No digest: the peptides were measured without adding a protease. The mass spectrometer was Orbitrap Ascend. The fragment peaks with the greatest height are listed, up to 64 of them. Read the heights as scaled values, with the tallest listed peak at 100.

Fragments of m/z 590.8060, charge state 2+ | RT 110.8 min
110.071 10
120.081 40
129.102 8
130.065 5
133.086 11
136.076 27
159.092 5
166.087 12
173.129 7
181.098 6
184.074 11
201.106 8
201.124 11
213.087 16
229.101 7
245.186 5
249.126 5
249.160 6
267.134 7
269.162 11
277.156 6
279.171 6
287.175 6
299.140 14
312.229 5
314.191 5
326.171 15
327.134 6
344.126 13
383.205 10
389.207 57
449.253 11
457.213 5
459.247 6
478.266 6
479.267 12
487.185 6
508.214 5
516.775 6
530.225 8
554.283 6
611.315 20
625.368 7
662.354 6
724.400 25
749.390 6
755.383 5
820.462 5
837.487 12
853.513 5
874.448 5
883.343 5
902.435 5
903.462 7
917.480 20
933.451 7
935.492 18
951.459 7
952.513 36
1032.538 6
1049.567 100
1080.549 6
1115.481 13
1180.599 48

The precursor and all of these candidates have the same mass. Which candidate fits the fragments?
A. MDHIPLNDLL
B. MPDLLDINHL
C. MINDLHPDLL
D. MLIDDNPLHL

Option B, MPDLLDINHL. Matching b and y ions: 2 for A, 10 for B, 2 for C and 2 for D.

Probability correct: 99%
Peak annotations: 110.071: imm H, 201.106: a2, 229.101: b2, 269.162: y2, 326.171: PDL internal, 344.126: b3, 383.205: y3, 457.213: b4, 479.267: y4-NH3, 516.775: y9-NH3^2, 554.283: PDLLD internal, 611.315: y5, 724.400: y6, 820.462: y7-NH3, 837.487: y7, 935.492: y8-NH3, 952.513: y8, 1032.538: y9-NH3, 1049.567: y9, 1180.599: parent